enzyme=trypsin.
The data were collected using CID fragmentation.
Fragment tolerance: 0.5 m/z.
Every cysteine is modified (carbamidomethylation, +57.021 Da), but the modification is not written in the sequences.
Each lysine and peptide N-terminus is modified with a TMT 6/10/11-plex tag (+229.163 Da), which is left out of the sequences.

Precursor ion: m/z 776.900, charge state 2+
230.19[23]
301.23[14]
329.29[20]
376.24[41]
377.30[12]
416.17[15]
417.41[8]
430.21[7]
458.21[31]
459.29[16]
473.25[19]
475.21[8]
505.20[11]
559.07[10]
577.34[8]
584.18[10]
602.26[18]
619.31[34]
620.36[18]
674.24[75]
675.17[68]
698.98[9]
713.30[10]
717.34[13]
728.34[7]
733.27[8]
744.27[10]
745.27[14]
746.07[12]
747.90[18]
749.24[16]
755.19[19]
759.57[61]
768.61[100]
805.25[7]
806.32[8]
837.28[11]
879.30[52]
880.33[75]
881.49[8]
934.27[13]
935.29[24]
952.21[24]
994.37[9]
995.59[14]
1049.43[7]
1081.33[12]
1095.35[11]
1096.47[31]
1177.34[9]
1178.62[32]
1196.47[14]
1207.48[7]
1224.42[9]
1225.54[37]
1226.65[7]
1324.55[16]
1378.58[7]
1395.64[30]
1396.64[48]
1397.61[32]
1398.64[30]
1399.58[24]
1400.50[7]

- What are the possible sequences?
  - VETDMENEK [99%]

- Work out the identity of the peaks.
  301.23: a1
329.29: b1
376.24: y1
377.30: y1 isotope
430.21: a2
458.21: b2
505.20: y2
602.26: y3-17
619.31: y3
620.36: y3 isotope
674.24: b4
805.25: b5
879.30: y5
934.27: b6
994.37: y6
1095.35: y7
1177.34: b8
1207.48: y8-17
1224.42: y8

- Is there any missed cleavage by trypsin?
  None.

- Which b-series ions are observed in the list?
  b1, b2, b4, b5, b6 and b8.

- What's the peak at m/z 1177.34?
  The ion at m/z 1177.34 is b8, corresponding to the first 8 residues (VETDMENE), charge 1+.

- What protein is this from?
  Glutamate-rich protein 5 (ERICH5, Q6P6B1), residues 344 to 352.